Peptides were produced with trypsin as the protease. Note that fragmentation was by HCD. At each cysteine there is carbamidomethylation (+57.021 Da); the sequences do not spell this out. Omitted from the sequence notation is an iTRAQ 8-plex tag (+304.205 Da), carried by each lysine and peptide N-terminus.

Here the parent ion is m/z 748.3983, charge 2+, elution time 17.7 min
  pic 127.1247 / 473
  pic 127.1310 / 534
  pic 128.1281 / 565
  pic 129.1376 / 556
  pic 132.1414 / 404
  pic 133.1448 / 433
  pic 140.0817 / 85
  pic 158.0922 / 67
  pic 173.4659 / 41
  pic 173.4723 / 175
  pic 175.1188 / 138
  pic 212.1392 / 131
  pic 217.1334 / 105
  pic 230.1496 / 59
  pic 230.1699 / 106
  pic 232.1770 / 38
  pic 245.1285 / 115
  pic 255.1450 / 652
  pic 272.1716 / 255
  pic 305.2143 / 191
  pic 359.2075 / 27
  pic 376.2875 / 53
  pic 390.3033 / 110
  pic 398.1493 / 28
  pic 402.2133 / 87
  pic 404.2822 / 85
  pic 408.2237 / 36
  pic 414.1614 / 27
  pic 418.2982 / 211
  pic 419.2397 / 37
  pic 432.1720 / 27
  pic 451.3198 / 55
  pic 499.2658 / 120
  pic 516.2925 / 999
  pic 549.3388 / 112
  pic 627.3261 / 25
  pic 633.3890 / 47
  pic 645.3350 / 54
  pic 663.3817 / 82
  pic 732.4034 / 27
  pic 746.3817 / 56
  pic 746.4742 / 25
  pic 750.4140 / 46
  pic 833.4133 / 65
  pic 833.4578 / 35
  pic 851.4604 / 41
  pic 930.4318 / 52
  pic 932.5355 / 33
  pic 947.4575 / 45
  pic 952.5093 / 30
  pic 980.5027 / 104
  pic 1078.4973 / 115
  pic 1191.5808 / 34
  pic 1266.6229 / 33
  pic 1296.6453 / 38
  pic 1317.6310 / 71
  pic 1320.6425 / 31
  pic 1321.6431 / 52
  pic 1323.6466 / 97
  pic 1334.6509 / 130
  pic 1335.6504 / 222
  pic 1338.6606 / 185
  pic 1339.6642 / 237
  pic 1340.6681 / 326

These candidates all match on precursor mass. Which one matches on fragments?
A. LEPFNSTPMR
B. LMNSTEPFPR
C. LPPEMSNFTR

Pick B, LMNSTEPFPR. Counting the matched b and y ions gives 4 for A, 15 for B and 4 for C.

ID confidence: 99%
Fragment annotation: y1-NH3+ 158.09 | y1+ 175.12 | y2-NH3+ 255.15 | y2+ 272.17 | cleaved tag 305.21 | a1+ 390.30 | y3-NH3+ 402.21 | b1+ 418.30 | y3+ 419.24 | int NSTE 432.17 | y4-NH3+ 499.27 | y4+ 516.29 | b2+ 549.34 | y5-H2O+ 627.33 | y5+ 645.34 | b3+ 663.38 | b4-H2O+ 732.40 | y6+ 746.38 | b4+ 750.41 | y7+ 833.41 | b5+ 851.46 | y8-NH3+ 930.43 | y8+ 947.46 | a6+ 952.51 | b6+ 980.50 | y9+ 1078.50